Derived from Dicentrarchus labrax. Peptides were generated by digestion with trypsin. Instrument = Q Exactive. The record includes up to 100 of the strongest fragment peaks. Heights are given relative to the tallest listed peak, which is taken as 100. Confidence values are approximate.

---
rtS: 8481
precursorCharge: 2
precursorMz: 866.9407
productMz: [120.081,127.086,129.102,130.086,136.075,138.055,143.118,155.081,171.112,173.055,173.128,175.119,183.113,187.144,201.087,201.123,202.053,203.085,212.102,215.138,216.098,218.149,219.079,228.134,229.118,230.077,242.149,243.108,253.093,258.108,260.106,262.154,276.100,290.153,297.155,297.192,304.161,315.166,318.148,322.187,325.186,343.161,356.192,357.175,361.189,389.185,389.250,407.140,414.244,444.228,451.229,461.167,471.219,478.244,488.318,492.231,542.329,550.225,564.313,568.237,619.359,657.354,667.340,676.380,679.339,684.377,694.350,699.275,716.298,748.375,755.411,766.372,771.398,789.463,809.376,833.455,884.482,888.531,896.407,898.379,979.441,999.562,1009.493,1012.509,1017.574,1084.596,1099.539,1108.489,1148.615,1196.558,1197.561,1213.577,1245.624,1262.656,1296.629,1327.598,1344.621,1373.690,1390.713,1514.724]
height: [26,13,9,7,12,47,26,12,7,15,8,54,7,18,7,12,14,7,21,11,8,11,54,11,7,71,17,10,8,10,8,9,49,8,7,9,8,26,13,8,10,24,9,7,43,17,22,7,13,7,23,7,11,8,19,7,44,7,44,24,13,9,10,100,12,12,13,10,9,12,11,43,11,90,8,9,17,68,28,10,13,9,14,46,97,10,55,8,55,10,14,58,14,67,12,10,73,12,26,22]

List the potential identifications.
1) DGGLQNMEVLGMVTLR [high]

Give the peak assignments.
175.119  y1
389.250  y3
488.318  y4
619.359  y5
676.380  y6
789.463  y7
888.531  y8
1017.574  y9
1148.615  y10
1262.656  y11
1390.713  y12
173.055  b2
230.077  b3
343.161  b4
471.219  b5
716.298  b7
1344.621  b13
999.562  y9-H2O
1245.624  y11-NH3
1373.690  y12-NH3
568.237  b6-NH3
699.275  b7-NH3
1327.598  b13-NH3
315.166  a4
143.118  internal GL-CO
171.112  internal GL
173.128  internal VT-CO
183.113  internal VT-H2O
187.144  internal TL-CO
201.123  internal VT
215.138  internal TL
228.134  internal GGL
229.118  internal EV
242.149  internal LQ
243.108  internal QN
356.192  internal LQN
Probably co-isolated: AM[Oxidation]GIMNSFVSDIFER (2+), giving b2 219.079, b3 276.100, y2 304.161, b4 389.185, y3 451.229, y4 564.313, y5 679.339, y6 766.372, y8 1012.509, y9 1099.539, y10 1213.577, y13 1514.724